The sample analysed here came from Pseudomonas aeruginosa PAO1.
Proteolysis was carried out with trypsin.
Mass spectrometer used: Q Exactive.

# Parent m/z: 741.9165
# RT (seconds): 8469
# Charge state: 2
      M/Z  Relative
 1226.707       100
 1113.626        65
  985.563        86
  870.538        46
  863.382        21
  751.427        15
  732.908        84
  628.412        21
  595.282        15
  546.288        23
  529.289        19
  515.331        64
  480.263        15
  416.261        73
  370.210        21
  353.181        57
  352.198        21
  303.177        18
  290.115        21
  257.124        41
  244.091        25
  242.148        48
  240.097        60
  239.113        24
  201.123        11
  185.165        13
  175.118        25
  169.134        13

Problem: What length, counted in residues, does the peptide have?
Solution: 12 residues in total.

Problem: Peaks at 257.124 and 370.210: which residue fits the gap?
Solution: Gap: 113.086 | Match: leucine or isoleucine (L/I) | Residue mass: 113.084

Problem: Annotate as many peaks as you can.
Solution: y1 = 175.118 | b2-18 = 239.113 | b2-17 = 240.097 | internal QL = 242.148 | internal QD = 244.091 | b2 = 257.124 | y2 = 303.177 | b3-18 = 352.198 | b3-17 = 353.181 | b3 = 370.210 | y3 = 416.261 | y4 = 515.331 | b5-18 = 595.282 | y5 = 628.412 | parent-18(2+) = 732.908 | y7 = 870.538 | y8 = 985.563 | y9 = 1113.626 | y10 = 1226.707

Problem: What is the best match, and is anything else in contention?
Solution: QQLQDELLVLQR
Probability: 99%

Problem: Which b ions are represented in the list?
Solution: b2 and b3.

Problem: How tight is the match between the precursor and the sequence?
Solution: The theoretical m/z is 741.9174, which gives an error of -1.2 ppm.

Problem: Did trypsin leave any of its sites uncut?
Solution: No.